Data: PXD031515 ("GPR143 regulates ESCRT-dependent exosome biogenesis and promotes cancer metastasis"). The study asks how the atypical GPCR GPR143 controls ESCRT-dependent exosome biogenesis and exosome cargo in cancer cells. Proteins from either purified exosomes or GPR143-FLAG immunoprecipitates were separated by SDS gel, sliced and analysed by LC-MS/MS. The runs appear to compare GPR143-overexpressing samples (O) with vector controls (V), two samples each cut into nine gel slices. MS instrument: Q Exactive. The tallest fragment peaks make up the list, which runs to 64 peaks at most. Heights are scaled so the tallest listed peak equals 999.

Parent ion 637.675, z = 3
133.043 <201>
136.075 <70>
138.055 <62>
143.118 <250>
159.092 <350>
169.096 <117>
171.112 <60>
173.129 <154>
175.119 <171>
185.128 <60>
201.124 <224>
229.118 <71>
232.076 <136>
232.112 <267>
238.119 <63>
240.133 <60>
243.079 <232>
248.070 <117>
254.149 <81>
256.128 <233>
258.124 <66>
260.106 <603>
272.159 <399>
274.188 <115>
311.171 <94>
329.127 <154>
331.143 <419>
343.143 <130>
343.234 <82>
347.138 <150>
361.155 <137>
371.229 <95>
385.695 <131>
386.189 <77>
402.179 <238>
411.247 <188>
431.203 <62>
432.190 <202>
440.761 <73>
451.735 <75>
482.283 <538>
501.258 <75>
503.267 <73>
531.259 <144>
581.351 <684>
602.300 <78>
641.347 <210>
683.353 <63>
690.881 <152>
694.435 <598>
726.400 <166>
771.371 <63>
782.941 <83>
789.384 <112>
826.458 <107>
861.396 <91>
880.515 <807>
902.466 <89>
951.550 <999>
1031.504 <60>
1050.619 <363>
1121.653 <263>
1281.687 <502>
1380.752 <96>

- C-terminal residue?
  Arginine (R).

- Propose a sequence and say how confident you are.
  VC(+57.02)SLAVC(+57.02)AVAWLVAHVR (near certain)

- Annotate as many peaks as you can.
  951.550 y8; 880.515 y7; 581.351 y5; 260.106 b2; 694.435 y6; 482.283 y4; 1281.687 y11; 331.143 int. AVC(+57.02); 272.159 int. SLA; 1050.619 y9; 159.092 immonium W; 232.112 a2; 1121.653 y10; 143.118 int. AV-CO; 402.179 int. AVC(+57.02)A; 201.124 int. SL; 641.347 y11^2; 432.190 int. C(+57.02)SLA; 133.043 immonium C(cam); 411.247 y3; 175.119 y1; 726.400 y13^2; 329.127 b3-H2O; 173.129 int. SL-CO; 690.881 y12^2; 347.138 b3; 531.259 b5; 361.155 int. C(+57.02)SL; 232.076 int. C(+57.02)A; 343.143 int. C(+57.02)SL-H2O; 248.070 int. C(+57.02)S; 274.188 y2; 826.458 y15^2; 1380.752 y12; 371.229 int. SLAV; 861.396 b8; 782.941 y14^2; 254.149 int. SLA-H2O; 503.267 a5; 440.761 y7^2; 258.124 int. AW; 1031.504 b10; 185.128 int. LA; 171.112 int. AV